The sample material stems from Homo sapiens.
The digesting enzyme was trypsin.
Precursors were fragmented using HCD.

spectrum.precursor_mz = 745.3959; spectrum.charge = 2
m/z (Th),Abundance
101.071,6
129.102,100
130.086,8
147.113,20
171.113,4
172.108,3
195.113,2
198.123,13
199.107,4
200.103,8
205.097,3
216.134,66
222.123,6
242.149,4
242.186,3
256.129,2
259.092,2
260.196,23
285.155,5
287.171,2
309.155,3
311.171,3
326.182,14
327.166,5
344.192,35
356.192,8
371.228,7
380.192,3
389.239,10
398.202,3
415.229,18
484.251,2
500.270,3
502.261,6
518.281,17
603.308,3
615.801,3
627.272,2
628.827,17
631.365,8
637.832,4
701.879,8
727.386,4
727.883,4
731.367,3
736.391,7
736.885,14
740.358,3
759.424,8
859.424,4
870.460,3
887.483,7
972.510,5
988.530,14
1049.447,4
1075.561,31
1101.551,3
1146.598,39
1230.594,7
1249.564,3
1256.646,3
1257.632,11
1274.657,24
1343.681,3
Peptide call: SKQASTQQIEELK (0.99)
Formula: C62H108N18O24
Monoisotopic mass: 1488.7784 Da
Precursor mass error: -0.8 ppm
Intensity explained: 91%
Bonds covered: 12 of 12
Organism: Homo sapiens
Fragment matches: 101.07: Imm-Q, 129.10: y1-H2O, 130.09: y1-NH3, 147.11: y1, 172.11: int QA-CO, 198.12: b2-H2O, 199.11: b2-NH3, 200.10: int QA, 216.13: b2, 242.15: int QI, 242.19: y2-H2O, 259.09: int EE, 260.20: y2, 326.18: b3-H2O, 327.17: b3-NH3, 344.19: b3, 371.23: y3-H2O, 389.24: y3, 398.20: b4-NH3, 415.23: b4, 484.25: b5-H2O, 500.27: y4-H2O, 502.26: b5, 518.28: y4, 603.31: b6, 615.80: b11²⁺, 628.83: y11-H2O²⁺, 631.37: y5, 637.83: y11²⁺, 701.88: y12²⁺, 731.37: b7, 736.39: prec-H2O²⁺, 736.89: prec-NH3²⁺, 759.42: y6, 859.42: b8, 870.46: y7-NH3, 887.48: y7, 972.51: b9, 988.53: y8, 1075.56: y9, 1101.55: b10, 1146.60: y10, 1230.59: b11, 1256.65: y11-H2O, 1257.63: y11-NH3, 1274.66: y11, 1343.68: b12